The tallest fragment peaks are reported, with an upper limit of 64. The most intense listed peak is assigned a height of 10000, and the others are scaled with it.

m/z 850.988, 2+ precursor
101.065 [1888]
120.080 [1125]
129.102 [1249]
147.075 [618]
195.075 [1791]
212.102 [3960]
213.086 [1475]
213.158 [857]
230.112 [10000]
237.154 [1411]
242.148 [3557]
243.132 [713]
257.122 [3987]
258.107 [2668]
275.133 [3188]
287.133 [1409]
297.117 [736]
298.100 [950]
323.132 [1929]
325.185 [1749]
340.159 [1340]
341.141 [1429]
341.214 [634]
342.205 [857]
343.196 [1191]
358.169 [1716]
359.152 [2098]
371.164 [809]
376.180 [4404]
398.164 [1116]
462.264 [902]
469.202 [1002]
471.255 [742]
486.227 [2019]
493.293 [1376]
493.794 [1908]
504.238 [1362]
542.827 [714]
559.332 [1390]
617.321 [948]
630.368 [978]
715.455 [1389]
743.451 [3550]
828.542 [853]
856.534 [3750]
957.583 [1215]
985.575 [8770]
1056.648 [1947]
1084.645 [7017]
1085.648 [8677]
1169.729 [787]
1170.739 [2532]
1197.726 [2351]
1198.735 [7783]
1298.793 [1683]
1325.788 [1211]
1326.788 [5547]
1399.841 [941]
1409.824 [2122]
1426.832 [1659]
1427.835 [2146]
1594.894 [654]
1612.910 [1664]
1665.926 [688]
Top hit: AAIFRAILEVLQTQGA, very strong
Modifications: none
Formula: C77H129N21O22
Theoretical neutral mass: 1699.9621 Da
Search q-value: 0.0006
Protein match: Triokinase/FMN cyclase (Tkfc, Q8VC30)
Position in protein: 563-578
Precursor neutral mass: 1699.961 Da
Ions assigned:
120.08	imm(F)
147.08	y2
212.10	QT-H2O internal
213.16	VL internal
230.11	QT internal
242.15	LQ internal
243.13	LE internal
257.12	y3-H2O
258.11	y3-NH3
275.13	y3
287.13	TQG internal
325.19	LQT-H2O internal
341.21	VLQ internal
343.20	LQT internal
358.17	y4-H2O
359.15	y4-NH3
376.18	y4
471.26	LQTQ internal
486.23	y5-H2O
493.29	b9++
504.24	y5
542.83	b10++
559.33	b5
617.32	y6
630.37	b6
715.46	a7
743.45	b7
828.54	a8
856.53	b8
957.58	a9
985.58	b9
1056.65	a10
1084.65	b10
1085.65	b10 iso1
1169.73	a11
1197.73	b11
1325.79	b12
1426.83	b13
1427.84	b13 iso1
1594.89	b15-NH3

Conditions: Sample origin: Mus musculus. Measurement was carried out with no protease digestion. Run on Q Exactive.